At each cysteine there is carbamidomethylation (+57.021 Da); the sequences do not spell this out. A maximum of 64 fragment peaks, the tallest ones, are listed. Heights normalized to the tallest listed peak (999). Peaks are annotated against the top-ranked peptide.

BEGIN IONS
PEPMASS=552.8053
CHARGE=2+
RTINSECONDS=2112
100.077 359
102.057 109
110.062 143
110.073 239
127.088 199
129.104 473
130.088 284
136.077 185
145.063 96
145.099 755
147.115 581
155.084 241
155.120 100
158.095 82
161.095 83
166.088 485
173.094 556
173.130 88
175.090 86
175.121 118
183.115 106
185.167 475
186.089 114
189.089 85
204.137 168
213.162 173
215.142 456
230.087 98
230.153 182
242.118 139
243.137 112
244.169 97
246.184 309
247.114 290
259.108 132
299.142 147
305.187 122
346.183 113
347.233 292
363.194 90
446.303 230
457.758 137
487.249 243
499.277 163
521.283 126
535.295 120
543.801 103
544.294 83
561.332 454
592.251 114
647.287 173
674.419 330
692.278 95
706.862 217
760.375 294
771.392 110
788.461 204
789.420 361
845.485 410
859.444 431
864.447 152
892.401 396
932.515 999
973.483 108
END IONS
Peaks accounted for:
932.515 → y9
145.099 → a2
147.115 → y1
173.094 → b2
129.104 → y1-H2O
561.332 → y5
845.485 → y8
674.419 → y6
246.184 → y2
347.233 → y3
130.088 → y1-NH3
155.084 → b2-H2O
446.303 → y4
788.461 → y7
299.142 → b4-H2O
242.118 → b3-H2O
457.758 → y9-H2O++
259.108 → internal SGN
543.801 → precursor-H2O++
145.063 → internal SG
189.089 → internal TS
544.294 → precursor-NH3++
161.095 → internal TS-CO
Peptide call: ATSGNIDVTVK (99%)
Molecular formula: C46H81N13O18
Monoisotopic mass: 1103.5823 Da
Explained intensity: 47%
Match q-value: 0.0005
Organism: Carnobacterium maltaromaticum
Order not fixed by the main ion series: A1-T2

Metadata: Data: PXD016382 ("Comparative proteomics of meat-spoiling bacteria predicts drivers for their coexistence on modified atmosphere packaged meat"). Protease: trypsin. Data were collected with HCD fragmentation on Q Exactive HF-X.